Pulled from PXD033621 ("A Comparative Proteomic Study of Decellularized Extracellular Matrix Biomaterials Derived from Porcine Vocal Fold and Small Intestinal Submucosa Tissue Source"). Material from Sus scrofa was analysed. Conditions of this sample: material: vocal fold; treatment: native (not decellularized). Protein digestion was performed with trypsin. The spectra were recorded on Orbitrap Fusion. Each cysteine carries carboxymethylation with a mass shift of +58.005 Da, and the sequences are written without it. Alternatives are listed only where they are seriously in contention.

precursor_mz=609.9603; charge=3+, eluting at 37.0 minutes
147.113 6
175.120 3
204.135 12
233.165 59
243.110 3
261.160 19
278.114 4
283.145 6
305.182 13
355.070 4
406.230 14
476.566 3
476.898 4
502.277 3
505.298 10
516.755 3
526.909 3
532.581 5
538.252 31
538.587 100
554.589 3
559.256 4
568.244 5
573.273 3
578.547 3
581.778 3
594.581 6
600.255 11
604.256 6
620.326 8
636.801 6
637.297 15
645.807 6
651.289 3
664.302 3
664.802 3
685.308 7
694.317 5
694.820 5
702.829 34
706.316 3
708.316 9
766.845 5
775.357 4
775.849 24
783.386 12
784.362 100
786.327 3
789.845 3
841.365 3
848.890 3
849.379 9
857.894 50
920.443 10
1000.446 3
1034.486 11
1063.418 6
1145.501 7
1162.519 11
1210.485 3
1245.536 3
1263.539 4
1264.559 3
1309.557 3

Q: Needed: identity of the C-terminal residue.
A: Lysine (K)

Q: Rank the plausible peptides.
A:
1. IFYNQQNHYDVTTGK, 0.99

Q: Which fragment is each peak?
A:
y1	147.113
y2	204.135
a2	233.165
int. NQ	243.110
b2	261.160
int. YN	278.114
y3	305.182
y4	406.230
y5	505.298
y10²⁺	581.778
y6	620.326
y11-H2O²⁺	636.801
y11-NH3²⁺	637.297
y11²⁺	645.807
y12-NH3²⁺	694.317
y12-NH3²⁺ isotope	694.820
y12²⁺	702.829
y13-H2O²⁺	775.357
y13-NH3²⁺	775.849
y7	783.386
y13²⁺	784.362
y14-H2O²⁺	848.890
y14-NH3²⁺	849.379
y14²⁺	857.894
y8	920.443
y9	1034.486